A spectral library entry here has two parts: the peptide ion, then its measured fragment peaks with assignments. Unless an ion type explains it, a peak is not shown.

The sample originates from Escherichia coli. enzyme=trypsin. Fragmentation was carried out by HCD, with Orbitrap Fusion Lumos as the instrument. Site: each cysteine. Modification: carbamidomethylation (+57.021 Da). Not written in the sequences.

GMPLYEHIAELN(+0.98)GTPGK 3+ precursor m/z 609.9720
161.075; 10 a2 | 183.150; 4 int PL-CO | 185.129; 1 int IA | 189.070; 5 b2 | 211.145; 2 int PL | 301.188; 8 y3 |
314.172; 1 int IAE | 344.189; 2 y7 2+ | 374.209; 1 int PLY | 459.258; 4 y5 | 503.251; 1 int PLYE | 547.284; 100 y15 3+ |
569.300; 2 y11 2+ | 574.285; 10 y6 | 633.822; 1 y12 2+ | 640.311; 6 int PLYEH | 687.370; 4 y7 | 706.349; 1 y13-H2O 2+ |
715.354; 9 y13 2+ | 753.395; 2 int PLYEHI | 771.896; 5 y14 2+ | 811.418; 3 y15-H2O 2+ | 816.412; 5 y8 | 820.423; 55 y15 2+ |
887.449; 8 y9 | 1000.534; 2 y10 | 1137.592; 1 y11 | 1141.537; 1 b10
Conf.: 99%

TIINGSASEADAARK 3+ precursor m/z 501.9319
187.145; 62 a2 | 197.129; 1 b2-H2O | 215.140; 25 b2 | 228.135; 3 int IN | 328.224; 2 b3 | 372.190; 1 y7-NH3 2+ |
424.218; 1 y8 2+ | 430.554; 5 y13 3+ | 445.289; 4 y4 | 459.738; 1 y9 2+ | 495.929; 1 parent-H2O 3+ | 531.764; 9 y11 2+ |
560.317; 3 y5 | 579.779; 1 y12-H2O 2+ | 580.273; 3 y12-NH3 2+ | 588.786; 37 y12 2+ | 631.354; 6 y6 | 636.323; 3 y13-H2O 2+ |
636.820; 4 y13-NH3 2+ | 645.328; 100 y13 2+ | 701.870; 1 y14 2+ | 760.397; 3 y7 | 847.428; 8 y8 | 918.467; 6 y9 |
1005.496; 2 y10 | 1062.520; 6 y11
Conf.: 99%